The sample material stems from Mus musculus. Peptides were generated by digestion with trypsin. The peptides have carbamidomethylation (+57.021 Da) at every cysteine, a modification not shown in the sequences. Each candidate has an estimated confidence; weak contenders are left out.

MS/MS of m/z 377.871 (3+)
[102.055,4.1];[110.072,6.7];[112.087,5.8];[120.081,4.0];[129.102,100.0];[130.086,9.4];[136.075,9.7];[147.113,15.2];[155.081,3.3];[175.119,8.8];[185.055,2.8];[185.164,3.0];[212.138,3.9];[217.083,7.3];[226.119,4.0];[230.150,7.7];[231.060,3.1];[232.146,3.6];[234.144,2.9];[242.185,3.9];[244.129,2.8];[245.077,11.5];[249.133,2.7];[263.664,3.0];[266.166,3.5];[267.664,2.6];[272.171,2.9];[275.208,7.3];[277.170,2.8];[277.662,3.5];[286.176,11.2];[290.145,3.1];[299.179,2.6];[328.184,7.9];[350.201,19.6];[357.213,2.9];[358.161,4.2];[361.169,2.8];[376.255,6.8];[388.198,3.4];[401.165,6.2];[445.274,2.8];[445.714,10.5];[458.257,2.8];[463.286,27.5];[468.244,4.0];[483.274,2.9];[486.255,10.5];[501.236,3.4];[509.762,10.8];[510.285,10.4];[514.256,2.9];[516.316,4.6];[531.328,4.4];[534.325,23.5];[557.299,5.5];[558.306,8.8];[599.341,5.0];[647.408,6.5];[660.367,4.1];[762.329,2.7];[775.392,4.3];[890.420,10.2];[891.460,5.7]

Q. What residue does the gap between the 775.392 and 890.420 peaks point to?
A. That is a gap of 115.028, so it matches aspartate (D) (residue mass 115.027).

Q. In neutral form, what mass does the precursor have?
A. 1130.591 Da, where the mass equals 3 times (m/z − 1.00728).

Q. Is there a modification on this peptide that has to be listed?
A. Nope.

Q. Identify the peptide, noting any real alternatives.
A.
1. IKDDEIRDK 99%

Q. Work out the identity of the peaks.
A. {"102.055": "imm(E)", "112.087": "imm(R-NH3)", "129.102": "y1-H2O", "130.086": "y1-NH3", "147.113": "y1", "242.185": "b2", "244.129": "y2-H2O", "266.166": "y4^2", "357.213": "b3", "388.198": "y6^2", "445.714": "y7^2", "509.762": "y8^2", "531.328": "y4", "660.367": "y5", "775.392": "y6", "890.420": "y7"}